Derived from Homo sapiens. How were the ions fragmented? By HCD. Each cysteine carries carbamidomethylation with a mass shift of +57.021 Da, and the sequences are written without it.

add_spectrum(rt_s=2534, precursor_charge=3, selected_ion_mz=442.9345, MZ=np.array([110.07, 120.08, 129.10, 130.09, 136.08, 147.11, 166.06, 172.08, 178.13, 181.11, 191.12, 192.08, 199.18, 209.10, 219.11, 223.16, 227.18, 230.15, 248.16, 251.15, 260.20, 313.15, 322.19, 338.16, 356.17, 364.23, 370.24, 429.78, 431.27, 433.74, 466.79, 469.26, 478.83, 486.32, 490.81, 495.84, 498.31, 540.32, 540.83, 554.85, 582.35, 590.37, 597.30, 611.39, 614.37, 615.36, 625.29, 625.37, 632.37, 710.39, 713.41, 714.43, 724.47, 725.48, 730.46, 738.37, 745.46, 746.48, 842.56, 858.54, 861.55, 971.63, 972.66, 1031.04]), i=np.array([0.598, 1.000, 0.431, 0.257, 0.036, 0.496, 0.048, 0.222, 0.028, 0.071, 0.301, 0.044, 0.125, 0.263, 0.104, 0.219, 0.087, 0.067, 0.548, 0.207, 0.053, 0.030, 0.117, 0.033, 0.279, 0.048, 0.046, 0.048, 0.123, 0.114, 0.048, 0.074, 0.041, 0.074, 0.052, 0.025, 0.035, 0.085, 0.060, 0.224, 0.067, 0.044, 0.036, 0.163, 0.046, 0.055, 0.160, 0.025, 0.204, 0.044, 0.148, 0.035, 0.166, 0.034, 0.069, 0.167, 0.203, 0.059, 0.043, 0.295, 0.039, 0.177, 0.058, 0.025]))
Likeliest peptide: FAHLLILRDTK - high
Mods: none | Theoretical neutral mass: 1325.7820 Da | Mass error: -0.2 ppm | Explained intensity: 75% | Organism: Homo sapiens | Order not shown by the fragments: L7-D9
Peak identities:
m/z 110.07: Imm-H
m/z 120.08: Imm-F
m/z 129.10: y1-H2O
m/z 130.09: y1-NH3
m/z 147.11: y1
m/z 181.11: internal AH-CO
m/z 191.12: a2
m/z 199.18: internal LL-CO
m/z 209.10: internal AH
m/z 219.11: b2
m/z 223.16: internal HL-CO
m/z 227.18: internal LL
m/z 230.15: y2-H2O
m/z 248.16: y2
m/z 251.15: internal HL
m/z 322.19: internal AHL
m/z 338.16: b3-H2O
m/z 356.17: b3
m/z 364.23: internal HLL
m/z 370.24: y9+++
m/z 429.78: y7++
m/z 469.26: b4
m/z 486.32: y8++
m/z 498.31: internal ILRD
m/z 540.32: b9++
m/z 554.85: y9++
m/z 582.35: b5
m/z 590.37: y10++
m/z 614.37: y5-H2O
m/z 632.37: y5
m/z 745.46: y6
m/z 858.54: y7
m/z 971.63: y8